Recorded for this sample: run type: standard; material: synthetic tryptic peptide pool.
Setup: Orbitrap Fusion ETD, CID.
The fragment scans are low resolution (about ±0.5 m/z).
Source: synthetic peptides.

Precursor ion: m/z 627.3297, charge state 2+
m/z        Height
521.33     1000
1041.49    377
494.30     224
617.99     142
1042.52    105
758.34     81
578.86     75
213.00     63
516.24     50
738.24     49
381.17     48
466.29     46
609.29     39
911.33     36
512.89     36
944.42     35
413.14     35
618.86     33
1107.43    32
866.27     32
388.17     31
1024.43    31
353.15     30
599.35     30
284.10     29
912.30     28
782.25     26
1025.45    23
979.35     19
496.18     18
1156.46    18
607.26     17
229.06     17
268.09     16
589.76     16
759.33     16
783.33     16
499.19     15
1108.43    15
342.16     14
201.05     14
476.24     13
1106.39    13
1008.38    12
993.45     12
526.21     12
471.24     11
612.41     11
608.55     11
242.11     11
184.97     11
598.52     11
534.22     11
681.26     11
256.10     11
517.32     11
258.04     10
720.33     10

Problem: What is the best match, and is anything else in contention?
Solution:
1. PDPWELQLQK, very high

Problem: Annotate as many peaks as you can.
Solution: 388.17 y(3)+ +LQK, 516.24 y(4)+ +Q, 758.34 y(6)+ +EL, 944.42 y(7)+ +W, 1041.49 y(8)+ +P, 521.33 y(8)++, 578.86 y(9)++ +D, 213.00 b(2)+ +PD, 738.24 b(6)+, 866.27 b(7)+ +Q, 1107.43 b(9)+ +LQ, 1024.43 y(8)-NH3+, 617.99 precursor-H2O++, 517.32 y(4)+ 13C, 759.33 y(6)+ 13C, 1025.45 y(8)-NH3+ 13C, 1042.52 y(8)+ 13C, 1108.43 b(9)+ 13C

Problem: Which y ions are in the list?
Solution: y3, y4, y6, y7, y8 and y9.

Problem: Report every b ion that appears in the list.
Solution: b2, b6, b7 and b9.

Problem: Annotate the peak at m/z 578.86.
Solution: The ion at m/z 578.86 is y(9)++, corresponding to the last 9 residues (DPWELQLQK), charge 2+.